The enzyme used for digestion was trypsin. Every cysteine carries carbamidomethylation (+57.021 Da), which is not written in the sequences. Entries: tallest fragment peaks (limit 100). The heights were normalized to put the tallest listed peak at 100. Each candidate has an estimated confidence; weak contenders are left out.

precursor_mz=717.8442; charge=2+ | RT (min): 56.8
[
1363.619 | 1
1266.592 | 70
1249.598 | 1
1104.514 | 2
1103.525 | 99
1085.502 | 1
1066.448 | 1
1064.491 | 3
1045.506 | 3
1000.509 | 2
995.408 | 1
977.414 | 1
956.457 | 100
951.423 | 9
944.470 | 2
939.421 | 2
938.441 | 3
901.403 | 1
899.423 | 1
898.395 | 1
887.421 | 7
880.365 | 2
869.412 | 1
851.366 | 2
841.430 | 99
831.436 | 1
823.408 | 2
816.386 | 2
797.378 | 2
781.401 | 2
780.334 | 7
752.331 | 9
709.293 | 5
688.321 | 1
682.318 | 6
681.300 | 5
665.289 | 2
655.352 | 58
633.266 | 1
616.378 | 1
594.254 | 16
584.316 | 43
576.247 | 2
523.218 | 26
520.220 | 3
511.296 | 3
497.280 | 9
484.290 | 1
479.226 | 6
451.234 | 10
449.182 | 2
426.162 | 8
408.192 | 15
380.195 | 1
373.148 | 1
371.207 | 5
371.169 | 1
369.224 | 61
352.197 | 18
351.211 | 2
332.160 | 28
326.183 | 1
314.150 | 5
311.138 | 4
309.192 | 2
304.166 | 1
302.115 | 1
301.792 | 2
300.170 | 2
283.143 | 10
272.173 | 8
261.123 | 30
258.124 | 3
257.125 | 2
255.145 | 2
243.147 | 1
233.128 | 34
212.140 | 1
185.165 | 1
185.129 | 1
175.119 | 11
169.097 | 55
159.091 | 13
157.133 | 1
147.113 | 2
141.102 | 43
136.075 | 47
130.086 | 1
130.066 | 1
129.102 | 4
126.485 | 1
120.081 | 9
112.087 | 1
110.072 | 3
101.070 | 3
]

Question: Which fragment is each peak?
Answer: y1 = 175.119, y2 = 272.173, y3 = 369.224, y4 = 497.280, y5 = 584.316, y6 = 655.352, y7 = 841.430, y8 = 956.457, y9 = 1103.525, y10 = 1266.592, y11++ = 682.318, b2 = 169.097, b3 = 332.160, b4 = 479.226, b5 = 594.254, b6 = 780.334, b7 = 851.366, b9 = 1066.448, y2-NH3 = 255.145, y3-H2O = 351.211, y3-NH3 = 352.197, y8-H2O = 938.441, y8-NH3 = 939.421, y9-H2O = 1085.502, b3-H2O = 314.150, b5-H2O = 576.247, a2 = 141.102, a3 = 304.166, a4 = 451.234, int PY-CO = 233.128, int WA = 258.124, int PY = 261.123, int YF-CO = 283.143, int DW = 302.115, int YF = 311.138, int DWA = 373.148, int PYF = 408.192, int YFD = 426.162, int FDW = 449.182, int FDWA = 520.220, int PYFD = 523.218, int PYFDW = 709.293, imm(Q) = 101.070, imm(R-NH3) = 112.087, imm(F) = 120.081, imm(Y) = 136.075, imm(W) = 159.091

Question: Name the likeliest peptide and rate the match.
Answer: APYFDWASQPPR - very strong, 99%

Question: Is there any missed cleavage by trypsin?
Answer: Missed cleavages: none.

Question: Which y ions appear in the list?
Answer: y1, y2, y3, y4, y5, y6, y7, y8, y9, y10 and y11.

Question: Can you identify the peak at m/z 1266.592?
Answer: It is y10 at m/z 1266.592: the last 10 residues (YFDWASQPPR), charge 1+.